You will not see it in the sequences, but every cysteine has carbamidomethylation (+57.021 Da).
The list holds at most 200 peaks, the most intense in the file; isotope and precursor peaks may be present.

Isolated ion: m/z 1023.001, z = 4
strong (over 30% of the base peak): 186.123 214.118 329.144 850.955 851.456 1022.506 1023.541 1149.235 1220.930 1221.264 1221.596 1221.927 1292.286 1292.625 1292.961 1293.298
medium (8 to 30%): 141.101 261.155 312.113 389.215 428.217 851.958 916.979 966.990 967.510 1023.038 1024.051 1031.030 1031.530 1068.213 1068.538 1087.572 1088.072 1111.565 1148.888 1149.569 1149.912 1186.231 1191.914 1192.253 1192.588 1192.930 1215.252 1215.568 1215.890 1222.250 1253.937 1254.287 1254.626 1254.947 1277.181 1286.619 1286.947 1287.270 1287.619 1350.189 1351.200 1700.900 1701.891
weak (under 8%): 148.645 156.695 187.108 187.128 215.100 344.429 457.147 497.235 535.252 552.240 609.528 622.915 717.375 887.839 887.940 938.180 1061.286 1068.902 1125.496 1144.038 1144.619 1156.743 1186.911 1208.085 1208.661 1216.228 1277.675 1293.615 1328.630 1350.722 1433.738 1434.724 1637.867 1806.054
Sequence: NVDVSENEMEEIFHQILQTMPGIATFSSRPQAVQGGK isolated at M+1 (fair); NVDVSEN(deam)EMEEIFHQILQTMPGIATFSSRPQAVQGGK (speculative)
From protein: Translation initiation factor IF-3, mitochondrial (MTIF3, Q9H2K0)
Peaks accounted for (top candidate): 1221.26 -> y33+++ isotope; 1292.63 -> y35+++ isotope; 1221.60 -> y33+++ 2nd isotope; 1292.96 -> y35+++ 2nd isotope; 186.12 -> a2; 214.12 -> b2; 1221.93 -> y33+++ 3rd isotope; 329.14 -> b3; 850.96 -> y17++; 1293.30 -> y35+++ 3rd isotope; 851.46 -> y17++ isotope; 1220.93 -> y33+++; 1292.29 -> y35+++; 1700.90 -> y17; 1088.07 -> y21++ isotope; 1192.59 -> y32+++ 2nd isotope; 1192.25 -> y32+++ isotope; 1191.91 -> y32+++; 851.96 -> y17++ 2nd isotope; 1701.89 -> y17 isotope; 1253.94 -> y34+++; 428.22 -> b4; 1031.03 -> y20++; 1087.57 -> y21++; 1192.93 -> y32+++ 3rd isotope; 1031.53 -> y20++ isotope; 1350.19 -> y25++; 261.16 -> y3; 312.11 -> b3-NH3; 1148.89 -> y31+++; 389.22 -> y4; 966.99 -> y19++; 717.38 -> y14++; 1433.74 -> y14; 938.18 -> y26+++; 497.24 -> b5-H2O; 187.13 -> a2 isotope; 215.10 -> internal VD; 187.11 -> y2-NH3

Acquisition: Material from Homo sapiens was analysed. Digestion protease: trypsin. Dissociation method: HCD.